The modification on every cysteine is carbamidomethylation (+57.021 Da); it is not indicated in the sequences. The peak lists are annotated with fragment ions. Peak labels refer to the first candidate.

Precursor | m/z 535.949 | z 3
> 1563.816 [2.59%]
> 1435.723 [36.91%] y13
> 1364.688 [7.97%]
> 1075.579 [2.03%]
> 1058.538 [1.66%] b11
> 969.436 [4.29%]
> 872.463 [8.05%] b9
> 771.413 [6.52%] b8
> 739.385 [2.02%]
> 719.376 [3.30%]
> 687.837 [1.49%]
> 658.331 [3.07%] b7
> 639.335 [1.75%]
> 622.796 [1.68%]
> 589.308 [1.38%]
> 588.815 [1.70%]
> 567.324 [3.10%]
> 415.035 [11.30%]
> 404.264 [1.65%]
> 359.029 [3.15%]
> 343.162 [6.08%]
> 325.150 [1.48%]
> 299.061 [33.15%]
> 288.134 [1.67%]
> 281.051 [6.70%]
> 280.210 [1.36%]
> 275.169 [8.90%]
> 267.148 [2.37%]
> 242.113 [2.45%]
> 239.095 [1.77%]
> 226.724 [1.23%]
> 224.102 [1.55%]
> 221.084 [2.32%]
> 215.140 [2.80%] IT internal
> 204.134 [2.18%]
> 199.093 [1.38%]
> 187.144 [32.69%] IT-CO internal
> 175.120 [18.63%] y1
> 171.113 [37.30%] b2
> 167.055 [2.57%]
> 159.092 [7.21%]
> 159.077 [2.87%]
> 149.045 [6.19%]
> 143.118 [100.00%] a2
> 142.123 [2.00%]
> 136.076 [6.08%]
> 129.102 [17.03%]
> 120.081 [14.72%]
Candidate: GLVGAMEITEGLLM[+15.9949]R 85%
Cleavages seen: 6 of 14; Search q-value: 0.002; Neutral mass: 1604.825 Da

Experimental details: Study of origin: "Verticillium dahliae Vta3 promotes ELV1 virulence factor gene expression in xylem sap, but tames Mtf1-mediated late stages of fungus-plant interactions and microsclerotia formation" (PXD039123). The sample was prepared from Verticillium dahliae JR2. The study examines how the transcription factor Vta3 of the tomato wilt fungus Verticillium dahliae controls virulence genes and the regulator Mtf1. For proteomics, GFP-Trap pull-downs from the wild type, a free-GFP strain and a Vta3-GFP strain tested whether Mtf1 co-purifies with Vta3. Conditions of this sample: strain: JR2; material: mycelium; medium: potato dextrose medium; time: 5 days growth; extract: GFP-Trap pull-down eluate. Protease for the digest: trypsin. The peptides were measured on Q Exactive HF. Where isotope peaks gave a fragment's charge, it was converted to its singly charged m/z.